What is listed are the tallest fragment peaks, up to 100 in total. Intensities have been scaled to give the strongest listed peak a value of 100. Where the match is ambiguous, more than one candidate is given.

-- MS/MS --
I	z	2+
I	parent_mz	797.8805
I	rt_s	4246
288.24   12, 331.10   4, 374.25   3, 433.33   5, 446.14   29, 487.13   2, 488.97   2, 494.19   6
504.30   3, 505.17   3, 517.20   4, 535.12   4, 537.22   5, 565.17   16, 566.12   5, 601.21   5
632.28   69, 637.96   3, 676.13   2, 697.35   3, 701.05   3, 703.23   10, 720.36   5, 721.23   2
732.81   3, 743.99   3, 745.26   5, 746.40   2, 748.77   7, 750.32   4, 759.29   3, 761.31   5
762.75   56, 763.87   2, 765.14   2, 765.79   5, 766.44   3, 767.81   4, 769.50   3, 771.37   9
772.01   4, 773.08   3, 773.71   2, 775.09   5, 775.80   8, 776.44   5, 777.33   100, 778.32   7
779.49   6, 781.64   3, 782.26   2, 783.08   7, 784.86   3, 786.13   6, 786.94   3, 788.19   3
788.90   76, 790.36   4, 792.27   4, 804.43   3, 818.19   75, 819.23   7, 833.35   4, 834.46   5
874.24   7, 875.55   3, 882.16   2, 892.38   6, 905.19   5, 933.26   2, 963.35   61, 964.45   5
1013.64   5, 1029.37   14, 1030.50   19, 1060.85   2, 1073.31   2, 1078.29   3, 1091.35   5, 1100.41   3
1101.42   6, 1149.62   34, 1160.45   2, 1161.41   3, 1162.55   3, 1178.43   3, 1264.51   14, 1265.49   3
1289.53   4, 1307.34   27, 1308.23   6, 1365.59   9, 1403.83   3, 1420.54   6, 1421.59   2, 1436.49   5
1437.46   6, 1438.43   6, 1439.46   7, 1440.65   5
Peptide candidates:
#1 (tmt)-TDADADSWSEIR (prob. 99%)
Elemental formula: C64[13C]4H104N17[15N]O26; Theoretical neutral mass: 1593.7474 Da; From protein: Ankyrin-2 (Ank2, Q8C8R3); Location: 2995-3006; Species: Mus musculus; Precursor neutral mass: 1593.746 Da; Order taken from the database: none
Identified fragments:
| m/z | ion |
|---|---|
| 288.24 | y2 |
| 331.10 | b1 |
| 446.14 | b2 |
| 487.13 | y4-NH3 |
| 504.30 | y4 |
| 517.20 | b3 |
| 632.28 | b4 |
| 703.23 | b5 |
| 759.29 | y6-H2O |
| 777.33 | y6 |
| 778.32 | y6 iso1 |
| 788.90 | p-H2O 2+ |
| 818.19 | b6 |
| 819.23 | b6 iso1 |
| 874.24 | y7-H2O |
| 892.38 | y7 |
| 905.19 | b7 |
| 963.35 | y8 |
| 964.45 | y8 iso1 |
| 1073.31 | b8-H2O |
| 1078.29 | y9 |
| 1091.35 | b8 |
| 1149.62 | y10 |
| 1160.45 | b9-H2O |
| 1178.43 | b9 |
| 1264.51 | y11 |
| 1265.49 | y11 iso1 |
| 1289.53 | b10-H2O |
| 1307.34 | b10 |
| 1308.23 | b10 iso1 |
| 1420.54 | b11 |
| 1421.59 | b11 iso1 |

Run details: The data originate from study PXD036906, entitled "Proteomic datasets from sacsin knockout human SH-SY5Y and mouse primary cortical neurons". organism=Mus musculus. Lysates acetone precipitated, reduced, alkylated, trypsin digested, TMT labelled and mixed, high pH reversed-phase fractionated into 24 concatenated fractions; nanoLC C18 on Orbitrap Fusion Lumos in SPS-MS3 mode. enzyme=trypsin. The fragments were produced by CID. Low-resolution MS/MS; allow 0.5 m/z on fragment masses.